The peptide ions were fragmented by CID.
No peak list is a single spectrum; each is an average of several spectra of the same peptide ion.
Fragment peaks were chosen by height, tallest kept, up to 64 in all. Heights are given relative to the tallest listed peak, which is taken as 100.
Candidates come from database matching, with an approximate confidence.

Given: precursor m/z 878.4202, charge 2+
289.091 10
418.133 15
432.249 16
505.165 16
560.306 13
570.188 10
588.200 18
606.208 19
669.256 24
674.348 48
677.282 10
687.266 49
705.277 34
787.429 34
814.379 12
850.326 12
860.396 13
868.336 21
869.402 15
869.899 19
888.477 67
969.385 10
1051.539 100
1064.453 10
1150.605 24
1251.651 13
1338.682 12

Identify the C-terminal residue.
The residue is arginine (R).

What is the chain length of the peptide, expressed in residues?
A total of 16 residues.

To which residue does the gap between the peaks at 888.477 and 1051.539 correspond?
Delta = 163.062; match: tyrosine (Y) (residue mass 163.063).

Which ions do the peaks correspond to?
mz,ion
432.249,y4
560.306,y5
674.348,y6
787.429,y7
888.477,y8
1051.539,y9
1150.605,y10
1251.651,y11
1338.682,y12
814.379,y14^2
289.091,b3
418.133,b4
505.165,b5
606.208,b6
705.277,b7
868.336,b8
969.385,b9
588.200,b6-H2O
687.266,b7-H2O
850.326,b8-H2O
1064.453,b10-H2O
677.282,a7
869.402,p-H2O^2
869.899,p-NH3^2

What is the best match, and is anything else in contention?
- GAC[Carbamidomethyl]ESTVYTLNQSGIR - almost certain, 99%